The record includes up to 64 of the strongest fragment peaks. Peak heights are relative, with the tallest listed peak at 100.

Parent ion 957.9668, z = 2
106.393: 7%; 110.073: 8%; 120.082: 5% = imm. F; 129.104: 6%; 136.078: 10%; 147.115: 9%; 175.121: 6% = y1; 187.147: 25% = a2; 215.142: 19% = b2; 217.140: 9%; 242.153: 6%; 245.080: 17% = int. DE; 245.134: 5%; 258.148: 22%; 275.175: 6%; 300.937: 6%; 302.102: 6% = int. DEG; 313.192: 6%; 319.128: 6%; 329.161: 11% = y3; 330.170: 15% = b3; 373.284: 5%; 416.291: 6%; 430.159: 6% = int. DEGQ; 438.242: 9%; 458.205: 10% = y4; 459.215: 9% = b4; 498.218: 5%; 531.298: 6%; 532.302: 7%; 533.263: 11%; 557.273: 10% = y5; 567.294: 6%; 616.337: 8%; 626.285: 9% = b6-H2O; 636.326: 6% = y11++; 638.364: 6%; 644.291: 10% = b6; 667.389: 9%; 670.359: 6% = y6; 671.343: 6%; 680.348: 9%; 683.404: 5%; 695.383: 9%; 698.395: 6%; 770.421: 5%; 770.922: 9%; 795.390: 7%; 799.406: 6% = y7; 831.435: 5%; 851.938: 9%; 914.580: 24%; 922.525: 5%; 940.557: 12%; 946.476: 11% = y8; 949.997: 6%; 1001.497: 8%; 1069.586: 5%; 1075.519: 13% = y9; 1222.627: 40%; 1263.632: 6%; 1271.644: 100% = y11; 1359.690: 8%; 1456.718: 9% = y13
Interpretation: TLDEGQPVEFEIVEGN[-17.0265]R (medium, 75%)
Neutral mass: 1913.919 Da

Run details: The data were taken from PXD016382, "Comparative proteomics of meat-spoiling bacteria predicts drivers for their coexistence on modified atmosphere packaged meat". Conditions of this sample: material: bacterial cells; medium: meat simulation medium; time: exponential growth phase. Cleaved with trypsin. The instrument in this experiment was Q Exactive HF-X; ions were fragmented by HCD.